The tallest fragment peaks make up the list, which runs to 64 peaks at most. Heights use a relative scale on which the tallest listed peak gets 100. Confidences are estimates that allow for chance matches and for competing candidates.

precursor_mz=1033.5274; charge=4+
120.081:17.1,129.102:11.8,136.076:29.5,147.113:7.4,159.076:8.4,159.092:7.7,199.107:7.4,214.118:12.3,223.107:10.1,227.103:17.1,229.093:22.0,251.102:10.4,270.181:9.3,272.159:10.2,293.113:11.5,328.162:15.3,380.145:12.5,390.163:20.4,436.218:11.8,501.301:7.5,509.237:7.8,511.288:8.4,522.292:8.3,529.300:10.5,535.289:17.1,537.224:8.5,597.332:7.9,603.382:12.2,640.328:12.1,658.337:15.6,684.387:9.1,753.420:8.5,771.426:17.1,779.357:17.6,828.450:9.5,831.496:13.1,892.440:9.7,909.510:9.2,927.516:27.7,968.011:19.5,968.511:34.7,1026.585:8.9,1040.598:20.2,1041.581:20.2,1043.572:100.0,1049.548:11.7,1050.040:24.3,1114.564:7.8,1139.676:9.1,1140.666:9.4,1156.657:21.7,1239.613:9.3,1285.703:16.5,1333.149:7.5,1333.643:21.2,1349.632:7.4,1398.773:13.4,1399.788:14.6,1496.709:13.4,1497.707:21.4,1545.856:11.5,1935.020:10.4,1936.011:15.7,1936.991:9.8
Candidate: TGLSGLEIGVLVNNVGMSYEYPEYFLEIPDLDNTIKK
Confidence in the match: 0.99
Mods: none
Elemental formula: C188H292N42O60S
Calculated mass: 4130.0810 Da
Precursor error: -0.1 ppm
Matched intensity: 80%
Protein match: Very-long-chain 3-oxoacyl-CoA reductase (Hsd17b12, O70503)
Organism: Mus musculus
Order not shown by the fragments: T1-G2, S4-L6, N13-V15, G16-E20, P22-Y24, P29-D30, L31-D32, N33-K36
Peak identities: {"y1": 147.11, "y5": 603.38, "y7": 831.50, "y9": 1043.57, "y9^2": 522.29, "y10": 1156.66, "y11": 1285.70, "y12": 1398.77, "y13": 1545.86, "y16": 1935.02, "y16^2": 968.01, "y17^2": 1049.55, "y22^2": 1333.15, "y25^2": 1496.71, "b2": 159.08, "b3": 272.16, "b6": 529.30, "b7": 658.34, "b8": 771.43, "b9": 828.45, "b10": 927.52, "b11": 1040.60, "b12": 1139.68, "y1-H2O": 129.10, "b6-H2O": 511.29, "b7-H2O": 640.33, "b8-H2O": 753.42, "b10-H2O": 909.51, "a6": 501.30, "int(PE-CO)": 199.11, "int(VN)": 214.12, "int(SY-CO)": 223.11, "int(PE)": 227.10, "int(NN)": 229.09, "int(SY)": 251.10, "int(IGV)": 270.18, "int(YE)": 293.11, "int(VNN)": 328.16, "int(SYE)": 380.15, "int(PEYFLE)": 779.36, "immonium F": 120.08, "immonium Y": 136.08, "y16^2 13C": 968.51, "y17^2 13C": 1050.04, "y22^2 13C": 1333.64, "y12 13C": 1399.79, "y16 13C": 1936.01}

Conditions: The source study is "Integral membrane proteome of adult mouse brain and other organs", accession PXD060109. Sample from Mus musculus. The protease here was trypsin.